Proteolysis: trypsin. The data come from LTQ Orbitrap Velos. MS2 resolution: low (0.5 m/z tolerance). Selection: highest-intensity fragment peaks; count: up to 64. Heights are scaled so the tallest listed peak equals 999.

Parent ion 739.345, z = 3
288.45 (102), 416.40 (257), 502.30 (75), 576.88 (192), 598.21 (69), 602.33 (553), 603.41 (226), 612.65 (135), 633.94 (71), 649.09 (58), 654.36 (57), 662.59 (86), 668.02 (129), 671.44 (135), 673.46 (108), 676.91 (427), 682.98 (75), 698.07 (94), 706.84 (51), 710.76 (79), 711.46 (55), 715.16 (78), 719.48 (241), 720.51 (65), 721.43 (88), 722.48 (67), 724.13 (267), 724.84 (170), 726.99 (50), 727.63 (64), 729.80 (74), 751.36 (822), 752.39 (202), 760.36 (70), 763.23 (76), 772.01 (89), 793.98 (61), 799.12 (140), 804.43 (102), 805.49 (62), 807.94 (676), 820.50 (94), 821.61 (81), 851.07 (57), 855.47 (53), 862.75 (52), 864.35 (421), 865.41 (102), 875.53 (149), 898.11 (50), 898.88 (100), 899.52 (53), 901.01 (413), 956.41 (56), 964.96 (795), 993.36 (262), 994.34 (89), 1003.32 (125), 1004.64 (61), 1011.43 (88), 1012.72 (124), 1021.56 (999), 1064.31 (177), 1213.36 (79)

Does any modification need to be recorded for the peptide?
Yes. Modification list: methylthio (MMTS) blocking on C12 and methylthio (MMTS) blocking on C16.

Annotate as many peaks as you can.
416.40 y3 +QLR
602.33 y4 +W
751.36 y5 +C(+45.99)
864.35 y6 +L
993.36 y7 +E
1064.31 y8 +A
1213.36 y9 +C(+45.99)
671.44 y10(2+) +Q
706.84 y11(2+) +A
763.23 y12(2+) +I
1011.43 y18(2+)
804.43 b9
875.53 b10 +A
502.30 b11(2+) +Q
576.88 b12(2+) +C(+45.99)
612.65 b13(2+) +A
676.91 b14(2+) +E
807.94 b16(2+) +LC(+45.99)
901.01 b17(2+) +W
964.96 b18(2+) +Q
1021.56 b19(2+) +L
668.02 b14-18(2+)
724.84 b15-17(2+) or b15-18(2+)
603.41 y4+i
752.39 y5+i
805.49 b9+i
865.41 y6+i
994.34 y7+i

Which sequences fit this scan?
- GHPLGATGIAQC(+45.99)AELC(+45.99)WQLR [very high]

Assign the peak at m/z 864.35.
m/z 864.35 = y6; the last 6 residues (LCWQLR), charge 1+.

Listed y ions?
y3, y4, y5, y6, y7, y8, y9, y10, y11, y12 and y18.

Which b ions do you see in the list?
b9, b10, b11, b12, b13, b14, b16, b17, b18 and b19.

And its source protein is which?
Sterol carrier protein 2 (BEMITA_LOCUS4304, A0A9P0F0X0), residues 346 to 365.